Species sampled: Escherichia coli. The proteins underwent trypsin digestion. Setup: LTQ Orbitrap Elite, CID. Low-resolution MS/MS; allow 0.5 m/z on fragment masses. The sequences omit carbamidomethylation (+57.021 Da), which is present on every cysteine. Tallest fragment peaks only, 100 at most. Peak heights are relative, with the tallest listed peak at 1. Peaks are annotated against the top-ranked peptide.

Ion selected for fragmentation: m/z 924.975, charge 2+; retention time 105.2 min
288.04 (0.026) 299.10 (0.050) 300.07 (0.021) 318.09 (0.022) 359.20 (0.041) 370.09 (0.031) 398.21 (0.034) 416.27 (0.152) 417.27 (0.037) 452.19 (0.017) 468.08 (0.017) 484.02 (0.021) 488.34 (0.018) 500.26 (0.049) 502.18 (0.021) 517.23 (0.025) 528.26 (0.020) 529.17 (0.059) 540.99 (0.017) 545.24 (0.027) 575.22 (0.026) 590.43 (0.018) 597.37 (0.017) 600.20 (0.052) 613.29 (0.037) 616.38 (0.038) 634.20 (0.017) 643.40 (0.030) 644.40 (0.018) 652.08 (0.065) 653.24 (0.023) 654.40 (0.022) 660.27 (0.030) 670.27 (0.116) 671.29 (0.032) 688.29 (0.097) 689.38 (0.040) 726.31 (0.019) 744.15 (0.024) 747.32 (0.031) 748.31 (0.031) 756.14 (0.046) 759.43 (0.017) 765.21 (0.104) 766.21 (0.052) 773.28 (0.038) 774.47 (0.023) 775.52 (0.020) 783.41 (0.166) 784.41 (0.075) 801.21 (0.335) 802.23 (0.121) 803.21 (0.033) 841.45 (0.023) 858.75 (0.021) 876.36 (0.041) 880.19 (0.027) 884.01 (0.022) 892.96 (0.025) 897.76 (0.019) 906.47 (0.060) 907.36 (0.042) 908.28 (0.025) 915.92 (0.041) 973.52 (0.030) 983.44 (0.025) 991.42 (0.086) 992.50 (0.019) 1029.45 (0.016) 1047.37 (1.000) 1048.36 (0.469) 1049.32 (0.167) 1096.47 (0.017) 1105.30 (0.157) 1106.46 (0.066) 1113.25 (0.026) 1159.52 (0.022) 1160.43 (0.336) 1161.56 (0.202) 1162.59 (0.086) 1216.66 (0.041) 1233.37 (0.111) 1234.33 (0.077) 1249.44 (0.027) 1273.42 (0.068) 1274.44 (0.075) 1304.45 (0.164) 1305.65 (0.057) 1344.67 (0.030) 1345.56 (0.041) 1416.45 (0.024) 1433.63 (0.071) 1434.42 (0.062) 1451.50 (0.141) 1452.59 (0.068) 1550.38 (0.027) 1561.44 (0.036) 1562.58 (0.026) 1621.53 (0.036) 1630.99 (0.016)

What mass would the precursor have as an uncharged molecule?
Neutral mass = 2 × (m/z − 1.00728) = 1847.935 Da.

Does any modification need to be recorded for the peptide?
Yes, this peptide has oxidation on M11.

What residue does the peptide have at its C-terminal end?
R = arginine.

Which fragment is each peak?
288.04 is y2 +LR, 359.20 is y3 +A, 416.27 is y4 +G, 529.17 is y5 +L, 600.20 is y6 +A, 747.32 is y7 +M(ox), 876.36 is y8 +E, 991.42 is y9 +D, 1105.30 is y10 +N, 1233.37 is y11 +Q, 1304.45 is y12 +A, 1451.50 is y13 +F, 1621.53 is y15 +AV, 299.10 is b3 +VQA, 545.24 is b5 +VF, 616.38 is b6 +A, 744.15 is b7 +Q, 1249.44 is b11, 1561.44 is b15, 528.26 is b5-NH3, 1416.45 is b13-NH3, 370.09 is a4, 517.23 is a5, 417.27 is y4 13C, 992.50 is y9 13C, 1106.46 is y10 13C, 1234.33 is y11 13C, 1452.59 is y13 13C, 1562.58 is b15 13C

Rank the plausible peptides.
VQAVFAQNDEM(ox)ALGALR
Match confidence: 0.99

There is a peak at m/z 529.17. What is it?
The peak at m/z 529.17 belongs to y5, i.e. the last 5 residues (LGALR), charge 1+.